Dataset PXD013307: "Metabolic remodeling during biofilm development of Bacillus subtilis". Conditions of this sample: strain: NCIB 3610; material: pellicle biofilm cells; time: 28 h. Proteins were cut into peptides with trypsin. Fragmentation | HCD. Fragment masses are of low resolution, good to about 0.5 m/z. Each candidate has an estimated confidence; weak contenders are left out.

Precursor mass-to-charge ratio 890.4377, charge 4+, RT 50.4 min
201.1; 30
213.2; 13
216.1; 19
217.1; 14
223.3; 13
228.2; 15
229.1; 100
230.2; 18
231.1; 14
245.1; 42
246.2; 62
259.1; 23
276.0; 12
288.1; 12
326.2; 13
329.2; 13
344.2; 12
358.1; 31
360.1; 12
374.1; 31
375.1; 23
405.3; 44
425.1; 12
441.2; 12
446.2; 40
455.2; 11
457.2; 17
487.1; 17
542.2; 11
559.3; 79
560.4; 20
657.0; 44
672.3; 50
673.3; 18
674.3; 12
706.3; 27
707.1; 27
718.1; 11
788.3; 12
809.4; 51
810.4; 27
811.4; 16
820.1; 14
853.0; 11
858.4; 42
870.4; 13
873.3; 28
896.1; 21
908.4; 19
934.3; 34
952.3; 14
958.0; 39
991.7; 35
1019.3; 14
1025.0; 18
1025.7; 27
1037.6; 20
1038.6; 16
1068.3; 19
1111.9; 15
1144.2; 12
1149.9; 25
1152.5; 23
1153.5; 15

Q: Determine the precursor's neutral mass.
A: In daltons, 3557.722, from (m/z − 1.00728) × 4.

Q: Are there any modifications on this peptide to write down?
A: Yes; carbamidomethylation on C22.

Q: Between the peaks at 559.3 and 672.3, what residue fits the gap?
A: Gap 113.0: leucine or isoleucine (L/I), residue mass 113.1.

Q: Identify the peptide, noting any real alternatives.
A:
1) IDEETTANIGRFEGGTQTNIVC(cam)DEVHILAEAR (confidence 99%)

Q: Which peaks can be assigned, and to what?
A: 229.1 = b2, 559.3 = y5, 246.2 = y2, 809.4 = y7, 672.3 = y6, 405.3 = y7^2+, 657.0 = y11^2+ or y17^3+, 858.4 = y23^3+, 446.2 = y4, 934.3 = y16^2+, 358.1 = b3, 201.1 = a2, 706.3 = y12^2+, 810.4 = y7 isotope, 375.1 = y3, 1152.5 = y10, 560.4 = y5 isotope, 1037.6 = y9, 908.4 = y8, 673.3 = y6 isotope, 487.1 = b4, 1038.6 = y9 isotope, 1153.5 = y10 isotope, 820.1 = y14^2+, 870.4 = y15^2+

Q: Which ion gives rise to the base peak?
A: The identity of the m/z 229.1 peak is b2: the first 2 residues (ID), charge 1+.